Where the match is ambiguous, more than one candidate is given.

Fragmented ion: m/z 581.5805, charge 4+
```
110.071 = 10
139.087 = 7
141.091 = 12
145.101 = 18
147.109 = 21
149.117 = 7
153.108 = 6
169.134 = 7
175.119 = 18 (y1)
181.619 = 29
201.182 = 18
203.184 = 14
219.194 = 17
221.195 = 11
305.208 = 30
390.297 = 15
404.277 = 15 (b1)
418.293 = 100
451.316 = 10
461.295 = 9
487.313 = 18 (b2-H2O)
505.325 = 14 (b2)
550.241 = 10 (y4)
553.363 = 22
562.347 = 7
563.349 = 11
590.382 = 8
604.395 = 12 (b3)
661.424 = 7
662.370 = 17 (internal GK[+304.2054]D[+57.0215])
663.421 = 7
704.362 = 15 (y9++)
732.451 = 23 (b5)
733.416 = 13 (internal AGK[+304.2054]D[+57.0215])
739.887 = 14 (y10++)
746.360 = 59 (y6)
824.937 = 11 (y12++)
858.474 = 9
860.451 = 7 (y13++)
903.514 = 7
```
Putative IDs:
* [+304.2054]-VTVAGLAGK[+304.2054]D[+57.0215]PVQC[+57.0215]SR, probability 75%
Precursor neutral mass: 2322.293 Da

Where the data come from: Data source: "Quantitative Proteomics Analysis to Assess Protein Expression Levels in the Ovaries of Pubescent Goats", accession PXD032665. Sample source (organism): Capra hircus. Sample conditions: strain: Anhui white goat; material: ovary; itraq mix: prepubertal and pubertal ovaries. Enzymatic digestion was performed using trypsin. Instrument used: Q Exactive HF.